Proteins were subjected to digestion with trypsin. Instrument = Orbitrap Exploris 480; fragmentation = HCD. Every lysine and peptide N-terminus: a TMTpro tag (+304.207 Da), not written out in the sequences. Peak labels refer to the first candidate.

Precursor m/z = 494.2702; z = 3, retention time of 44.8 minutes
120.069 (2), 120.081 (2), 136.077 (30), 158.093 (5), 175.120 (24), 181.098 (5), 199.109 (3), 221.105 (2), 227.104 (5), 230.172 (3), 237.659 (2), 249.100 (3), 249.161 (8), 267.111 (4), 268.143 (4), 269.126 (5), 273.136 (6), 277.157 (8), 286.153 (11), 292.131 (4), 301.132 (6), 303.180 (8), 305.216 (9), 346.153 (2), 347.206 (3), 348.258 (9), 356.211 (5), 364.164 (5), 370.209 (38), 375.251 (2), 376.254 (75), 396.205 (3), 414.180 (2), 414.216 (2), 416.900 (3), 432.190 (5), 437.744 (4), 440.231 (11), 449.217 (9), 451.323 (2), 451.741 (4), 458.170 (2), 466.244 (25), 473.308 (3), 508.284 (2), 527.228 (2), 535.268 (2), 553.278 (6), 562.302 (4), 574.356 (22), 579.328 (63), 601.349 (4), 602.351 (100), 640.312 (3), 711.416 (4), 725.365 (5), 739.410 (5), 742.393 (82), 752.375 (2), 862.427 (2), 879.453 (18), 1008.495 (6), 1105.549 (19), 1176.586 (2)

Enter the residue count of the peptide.
9 residues in total.

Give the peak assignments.
136.077 imm. Y, 158.093 y1-NH3, 175.120 y1, 199.109 int. PE-CO, 227.104 int. PE, 249.100 int. EH-H2O, 249.161 int. YL-CO, 267.111 int. EH, 273.136 int. HY-CO, 277.157 int. YL, 286.153 y2-NH3, 292.131 int. YQ, 301.132 int. HY, 303.180 y2, 305.216 cleaved tag, 346.153 int. PEH-H2O, 348.258 a1, 364.164 int. PEH, 370.209 b4++, 376.254 b1, 414.216 int. HYL, 440.231 y6++, 449.217 y3-NH3, 451.741 b5++, 466.244 y3, 473.308 b2, 508.284 b6++, 527.228 int. PEHY, 553.278 y8++, 562.302 y4-NH3, 574.356 a3, 579.328 y4, 602.351 b3, 640.312 int. PEHYL, 711.416 a4, 725.365 y5-NH3, 739.410 b4, 742.393 y5, 862.427 y6-NH3, 879.453 y6, 1008.495 y7, 1105.549 y8

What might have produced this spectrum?
#1 APEHYLYQR (0.99)

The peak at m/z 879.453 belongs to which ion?
For m/z 879.453, the assignment is y6: the last 6 residues (HYLYQR), charge 1+.

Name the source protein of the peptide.
Metal transporter CNNM1 (Cnnm1, Q0GA42), residues 656 to 664.